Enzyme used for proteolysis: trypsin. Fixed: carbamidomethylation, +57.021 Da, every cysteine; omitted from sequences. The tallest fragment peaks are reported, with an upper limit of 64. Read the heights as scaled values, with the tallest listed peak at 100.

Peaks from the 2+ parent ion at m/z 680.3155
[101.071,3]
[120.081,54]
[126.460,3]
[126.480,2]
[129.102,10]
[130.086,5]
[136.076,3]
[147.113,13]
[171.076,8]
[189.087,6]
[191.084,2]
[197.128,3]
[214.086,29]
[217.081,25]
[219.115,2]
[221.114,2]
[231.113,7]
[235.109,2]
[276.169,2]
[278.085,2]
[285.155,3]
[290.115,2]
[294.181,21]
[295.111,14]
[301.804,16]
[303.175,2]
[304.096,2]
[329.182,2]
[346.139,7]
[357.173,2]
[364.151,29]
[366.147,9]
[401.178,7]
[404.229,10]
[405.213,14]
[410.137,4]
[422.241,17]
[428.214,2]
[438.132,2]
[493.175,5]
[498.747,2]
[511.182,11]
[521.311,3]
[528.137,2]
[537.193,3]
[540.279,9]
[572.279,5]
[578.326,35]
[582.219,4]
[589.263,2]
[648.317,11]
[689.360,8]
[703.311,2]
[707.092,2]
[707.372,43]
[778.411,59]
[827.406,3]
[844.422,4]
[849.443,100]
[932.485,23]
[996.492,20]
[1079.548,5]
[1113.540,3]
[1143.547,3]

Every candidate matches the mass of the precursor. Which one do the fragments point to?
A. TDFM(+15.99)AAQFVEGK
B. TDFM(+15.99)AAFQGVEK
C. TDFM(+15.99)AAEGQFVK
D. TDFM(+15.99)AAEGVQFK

TDFM(+15.99)AAEGVQFK, listed as D. b and y ion matches: 12 for A, 12 for B, 14 for C and 16 for D.

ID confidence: 99%
Ion assignments:
y1: 147.113
y2: 294.181
y3: 422.241
y4: 521.311
y5: 578.326
y6: 707.372
y7: 778.411
y8: 849.443
y9: 996.492
y9(2+): 498.747
y10: 1143.547
y10(2+): 572.279
b2: 217.081
b3: 364.151
b4: 511.182
b5: 582.219
y1-H2O: 129.102
y1-NH3: 130.086
y2-H2O: 276.169
y3-H2O: 404.229
y3-NH3: 405.213
y6-H2O: 689.360
y9-CH4SO: 932.485
y10-CH4SO: 1079.548
y10-CH4SO(2+): 540.279
b3-H2O: 346.139
b4-H2O: 493.175
b6-CH4SO: 589.263
a2: 189.087
precursor-CH4SO(2+): 648.317
int GVQ: 285.155
int M(+15.99)AA: 290.115
int FM(+15.99): 295.111
int FM(+15.99)A: 366.147
int DFM(+15.99): 410.137
immonium Q: 101.071
immonium F: 120.081